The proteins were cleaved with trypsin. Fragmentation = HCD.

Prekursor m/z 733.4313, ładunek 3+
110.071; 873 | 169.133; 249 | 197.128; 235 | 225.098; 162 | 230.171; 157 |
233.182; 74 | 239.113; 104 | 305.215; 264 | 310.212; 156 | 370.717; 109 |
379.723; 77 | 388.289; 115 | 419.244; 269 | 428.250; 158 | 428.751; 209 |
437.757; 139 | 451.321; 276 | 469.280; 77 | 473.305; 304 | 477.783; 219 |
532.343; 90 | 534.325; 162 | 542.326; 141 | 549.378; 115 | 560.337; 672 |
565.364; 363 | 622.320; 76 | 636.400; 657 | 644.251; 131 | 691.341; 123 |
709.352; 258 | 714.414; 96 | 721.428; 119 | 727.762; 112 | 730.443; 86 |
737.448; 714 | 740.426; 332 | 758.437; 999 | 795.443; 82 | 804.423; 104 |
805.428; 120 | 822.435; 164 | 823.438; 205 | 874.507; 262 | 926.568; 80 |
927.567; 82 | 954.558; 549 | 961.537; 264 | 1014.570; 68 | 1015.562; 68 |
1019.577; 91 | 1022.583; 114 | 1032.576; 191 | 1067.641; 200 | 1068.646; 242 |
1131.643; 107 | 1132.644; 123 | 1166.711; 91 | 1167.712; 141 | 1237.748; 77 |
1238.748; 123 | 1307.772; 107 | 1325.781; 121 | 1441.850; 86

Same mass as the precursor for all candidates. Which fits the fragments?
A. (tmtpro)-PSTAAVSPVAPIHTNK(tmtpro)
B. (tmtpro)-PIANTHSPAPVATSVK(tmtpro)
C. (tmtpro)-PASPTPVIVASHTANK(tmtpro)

C
Matched fragment ions of the b and y series: 3 for A, 1 for B and 16 for C.

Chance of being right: 0.99
Interpreted peaks: 758.437: b5 | 110.071: immonium H | 737.448: y4 | 560.337: b3 | 636.400: y3 | 954.558: b7 | 565.364: y2 | 740.426: b5-18 | 473.305: b2 | 451.321: y1 | 961.537: y6 | 305.215: intact tag | 874.507: y5 | 169.133: int. PV-28 | 1068.646: b8 iso1 | 197.128: int. PV | 428.751: y5-18^2 | 1067.641: b8 | 1032.576: y7 | 225.098: int. SH | 310.212: int. PVI | 542.326: b3-18 | 437.757: y5^2 | 1132.644: y8 iso1 | 1325.781: y10-18 | 727.762: parent-17^3 | 1131.643: y8 | 239.113: int. HT | 1166.711: b9 | 532.343: a3 | 730.443: a5 | 927.567: a7 iso1 | 926.568: a7 | 1237.748: b10 | 1014.570: y7-18